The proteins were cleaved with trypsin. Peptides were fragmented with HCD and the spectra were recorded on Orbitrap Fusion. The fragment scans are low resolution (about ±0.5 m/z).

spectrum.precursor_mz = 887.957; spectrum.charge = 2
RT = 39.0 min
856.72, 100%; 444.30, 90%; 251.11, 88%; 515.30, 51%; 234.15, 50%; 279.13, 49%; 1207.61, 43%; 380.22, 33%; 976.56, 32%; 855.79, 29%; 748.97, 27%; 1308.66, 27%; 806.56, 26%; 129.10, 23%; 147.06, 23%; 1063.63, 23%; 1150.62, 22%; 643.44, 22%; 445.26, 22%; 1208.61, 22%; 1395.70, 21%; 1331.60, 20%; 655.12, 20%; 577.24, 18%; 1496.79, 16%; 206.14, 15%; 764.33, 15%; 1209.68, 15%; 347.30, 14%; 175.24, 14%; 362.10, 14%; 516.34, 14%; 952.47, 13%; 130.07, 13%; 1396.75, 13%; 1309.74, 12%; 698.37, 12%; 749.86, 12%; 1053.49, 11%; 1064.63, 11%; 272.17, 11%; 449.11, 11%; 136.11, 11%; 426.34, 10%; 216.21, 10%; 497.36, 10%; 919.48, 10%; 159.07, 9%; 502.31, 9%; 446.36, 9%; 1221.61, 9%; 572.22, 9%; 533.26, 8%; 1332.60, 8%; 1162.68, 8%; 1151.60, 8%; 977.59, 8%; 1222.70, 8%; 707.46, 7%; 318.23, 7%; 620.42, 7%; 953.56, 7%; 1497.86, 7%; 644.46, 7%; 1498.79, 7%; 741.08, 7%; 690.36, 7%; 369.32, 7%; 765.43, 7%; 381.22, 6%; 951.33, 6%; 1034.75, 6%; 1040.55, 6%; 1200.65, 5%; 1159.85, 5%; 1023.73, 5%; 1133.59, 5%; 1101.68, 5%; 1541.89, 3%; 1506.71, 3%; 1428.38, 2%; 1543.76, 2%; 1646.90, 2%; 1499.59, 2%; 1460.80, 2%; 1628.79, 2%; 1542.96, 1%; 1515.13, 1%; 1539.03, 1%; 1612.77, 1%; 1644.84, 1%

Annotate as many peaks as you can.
{"y(1)-18": 129.10, "imm(Y)": 136.11, "y(1)": 147.06, "y(2)-18": 216.21, "y(2)": 234.15, "a(2)": 251.11, "b(2)": 279.13, "y(3)": 347.30, "b(3)-18": 362.10, "b(3)": 380.22, "b(3)+i": 381.22, "y(4)-18": 426.34, "y(4)": 444.30, "y(4)+i": 445.26, "b(4)-18": 449.11, "y(5)-18": 497.36, "y(5)": 515.30, "y(5)+i": 516.34, "y(6)": 643.44, "y(6)+i": 644.46, "y(13)(2+)": 655.12, "y(14)(2+)": 698.37, "y(15)(2+)": 748.97, "y(7)": 806.56, "y(8)": 919.48, "b(10)-18": 951.33, "y(9)": 976.56, "y(9)+i": 977.59, "y(10)": 1063.63, "y(10)+i": 1064.63, "y(11)-17": 1133.59, "y(11)": 1150.62, "y(11)+i": 1151.60, "y(12)": 1207.61, "y(12)+i": 1208.61, "y(13)": 1308.66, "y(13)+i": 1309.74, "b(13)": 1331.60, "b(13)+i": 1332.60, "y(14)": 1395.70, "y(14)+i": 1396.75, "y(15)": 1496.79, "y(15)+i": 1497.86, "b(15)": 1541.89, "b(15)+i": 1542.96, "b(16)": 1628.79}

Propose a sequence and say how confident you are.
MFTSTGSSGLYKAPLSK
Conf.: high

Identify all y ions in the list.
y1, y2, y3, y4, y5, y6, y7, y8, y9, y10, y11, y12, y13, y14 and y15.